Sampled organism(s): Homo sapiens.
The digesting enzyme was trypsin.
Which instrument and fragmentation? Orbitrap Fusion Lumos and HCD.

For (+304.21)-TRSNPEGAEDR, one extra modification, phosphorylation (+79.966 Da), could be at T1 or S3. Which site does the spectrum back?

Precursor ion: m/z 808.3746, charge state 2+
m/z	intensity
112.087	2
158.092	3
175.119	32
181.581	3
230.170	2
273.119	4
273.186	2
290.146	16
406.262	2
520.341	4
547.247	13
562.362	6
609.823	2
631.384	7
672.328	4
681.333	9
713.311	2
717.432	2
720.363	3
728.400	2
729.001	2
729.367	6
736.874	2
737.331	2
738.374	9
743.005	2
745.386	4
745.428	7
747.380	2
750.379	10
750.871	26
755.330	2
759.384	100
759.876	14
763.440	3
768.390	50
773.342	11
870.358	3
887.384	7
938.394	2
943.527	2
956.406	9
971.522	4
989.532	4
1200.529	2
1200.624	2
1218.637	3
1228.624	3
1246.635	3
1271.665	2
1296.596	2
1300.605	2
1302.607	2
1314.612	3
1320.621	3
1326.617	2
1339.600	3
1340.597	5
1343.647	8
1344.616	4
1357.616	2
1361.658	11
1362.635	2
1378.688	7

(+304.21)-TRS(+79.97)NPEGAEDR, modified at S3. The ion evidence from b1 at 406.262 and b2 at 562.362 matches a modified S3 and not a modification on T1.

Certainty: 0.99
Peak identities: y1 = 175.119, y2 = 290.146, y5 = 547.247, y7 = 773.342, y8 = 887.384, b1 = 406.262, b2 = 562.362, b3 = 729.367, y1-NH3 = 158.092, y2-NH3 = 273.119, y7-H2O = 755.330, y8-NH3 = 870.358, y9-H3PO4 = 956.406, b3-H3PO4 = 631.384, b4-H3PO4 = 745.428, b6-H3PO4 = 971.522, b9-H3PO4 = 1228.624, b10-H3PO4 = 1343.647, b10-H3PO4 2+ = 672.328, precursor-H3PO4 2+ = 759.384, R-NH3 immonium = 112.087